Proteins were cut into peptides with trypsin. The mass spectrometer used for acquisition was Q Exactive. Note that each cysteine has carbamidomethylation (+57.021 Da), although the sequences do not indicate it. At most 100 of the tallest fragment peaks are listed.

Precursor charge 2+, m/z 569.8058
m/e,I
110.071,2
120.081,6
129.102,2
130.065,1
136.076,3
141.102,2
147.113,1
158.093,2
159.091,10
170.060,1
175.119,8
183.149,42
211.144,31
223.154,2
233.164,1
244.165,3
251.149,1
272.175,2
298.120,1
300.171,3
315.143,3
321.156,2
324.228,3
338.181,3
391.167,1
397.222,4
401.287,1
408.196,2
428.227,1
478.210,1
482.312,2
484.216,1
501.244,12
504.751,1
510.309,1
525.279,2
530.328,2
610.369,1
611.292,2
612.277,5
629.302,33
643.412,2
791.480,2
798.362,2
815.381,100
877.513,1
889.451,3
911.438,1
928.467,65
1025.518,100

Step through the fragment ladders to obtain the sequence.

The precursor at m/z 569.8058, charge 2+, has a neutral mass of 1137.597 Da.

y-ion ladder, read starting at the C-terminus, from H2O plus a proton (19.018):
y1 175.119: +156.101 = R
y2 338.181: +163.062 = Y
y3 501.244: +163.063 = Y
y4 629.302: +128.058 = Q
y5 815.381: +186.079 = W
y6 928.467: +113.086 = L/I
y7 1025.518: +97.051 = P
Going from the last y ion to the whole peptide (MH+): 113.09 = L/I

The b ions, taken from the N-terminus, build up from a proton (1.007):
b2 211.144: +210.137 = maybe L/I + P; order not shown
b3 324.228: +113.084 = L/I
b4 510.309: +186.081 = W

The matched sequence, LPLWQYYR, has a theoretical mass of 1137.597 Da. Caveat: nothing in these steps tells L from I.

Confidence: confident
Peak identities: 136.076 = imm Y; 158.093 = y1-NH3; 159.091 = imm W; 175.119 = y1; 183.149 = a2; 211.144 = b2; 272.175 = int LW-CO; 300.171 = int LW; 315.143 = int WQ; 321.156 = y2-NH3; 324.228 = b3; 338.181 = y2; 397.222 = int PLW; 408.196 = y5^2+; 428.227 = int LWQ; 478.210 = int WQY; 482.312 = a4; 484.216 = y3-NH3; 501.244 = y3; 504.751 = y7-NH3^2+; 510.309 = b4; 525.279 = int PLWQ; 611.292 = y4-H2O; 612.277 = y4-NH3; 629.302 = y4; 798.362 = y5-NH3; 815.381 = y5; 911.438 = y6-NH3; 928.467 = y6; 1025.518 = y7
Likely interfering peptide: HIYQTNASFIELIR [z=3] - 251.149 = b2; 401.287 = y3; 530.328 = y4; 643.412 = y5; 877.513 = y7